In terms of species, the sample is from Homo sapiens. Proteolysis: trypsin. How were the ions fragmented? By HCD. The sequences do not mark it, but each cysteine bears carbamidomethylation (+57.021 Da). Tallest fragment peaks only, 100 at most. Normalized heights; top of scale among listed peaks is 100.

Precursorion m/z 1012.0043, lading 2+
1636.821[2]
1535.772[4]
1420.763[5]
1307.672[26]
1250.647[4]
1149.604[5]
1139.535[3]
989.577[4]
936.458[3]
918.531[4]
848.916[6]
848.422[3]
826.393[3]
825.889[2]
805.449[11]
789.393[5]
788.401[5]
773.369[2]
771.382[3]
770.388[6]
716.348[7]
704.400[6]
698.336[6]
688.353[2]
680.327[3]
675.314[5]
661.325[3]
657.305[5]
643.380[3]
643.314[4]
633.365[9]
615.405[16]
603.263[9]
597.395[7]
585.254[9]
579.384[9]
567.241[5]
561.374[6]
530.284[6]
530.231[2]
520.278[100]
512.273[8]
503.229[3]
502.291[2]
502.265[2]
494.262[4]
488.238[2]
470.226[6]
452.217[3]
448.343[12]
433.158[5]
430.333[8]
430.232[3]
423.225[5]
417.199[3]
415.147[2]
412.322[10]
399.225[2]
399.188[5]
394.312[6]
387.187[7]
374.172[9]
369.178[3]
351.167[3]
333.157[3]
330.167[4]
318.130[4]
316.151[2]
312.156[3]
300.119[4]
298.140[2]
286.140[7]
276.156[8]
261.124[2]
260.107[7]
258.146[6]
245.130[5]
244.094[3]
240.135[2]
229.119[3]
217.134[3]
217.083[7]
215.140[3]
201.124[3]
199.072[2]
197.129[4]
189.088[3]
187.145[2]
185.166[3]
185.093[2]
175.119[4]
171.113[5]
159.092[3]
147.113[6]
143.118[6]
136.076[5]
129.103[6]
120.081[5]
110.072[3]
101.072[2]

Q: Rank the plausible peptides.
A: GLDTTDIGTCAITAIPFEK (0.99)

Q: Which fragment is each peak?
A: 120.081 [immonium F], 129.103 [y1-H2O], 143.118 [a2], 147.113 [y1], 171.113 [b2], 187.145 [int. IT-CO], 189.088 [int. DT-CO], 197.129 [int. IT-H2O], 199.072 [int. DT-H2O], 201.124 [int. LD-CO], 215.140 [int. IT], 217.083 [int. DT], 217.134 [int. PF-CO], 229.119 [int. LD], 245.130 [int. PF], 258.146 [a3], 276.156 [y2], 286.140 [b3], 300.119 [int. DTT-H2O], 312.156 [int. LDT-H2O], 318.130 [int. DTT], 330.167 [int. LDT], 369.178 [b4-H2O], 374.172 [int. PFE], 387.187 [b4], 423.225 [y3], 433.158 [int. DTTD], 470.226 [b5-H2O], 488.238 [b5], 502.265 [y4-H2O], 520.278 [y4], 585.254 [b6-H2O], 603.263 [b6], 633.365 [y5], 688.353 [a7], 698.336 [b7-H2O], 704.400 [y6], 716.348 [b7], 773.369 [b8], 805.449 [y7], 918.531 [y8], 989.577 [y9], 1149.604 [y10], 1250.647 [y11], 1307.672 [y12], 1420.763 [y13], 1535.772 [y14], 1636.821 [y15]

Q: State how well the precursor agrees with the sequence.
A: The theoretical value, m/z 1012.0063, yields a relative error of -1.9 ppm.

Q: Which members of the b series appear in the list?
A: b2, b3, b4, b5, b6, b7 and b8.

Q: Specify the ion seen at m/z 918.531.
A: mz=918.531; ion=y8; description=the last 8 residues (ITAIPFEK), charge 1+

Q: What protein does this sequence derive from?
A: Bridge-like lipid transfer protein family member 1 (BLTP1, Q2LD37), residues 1833 to 1851.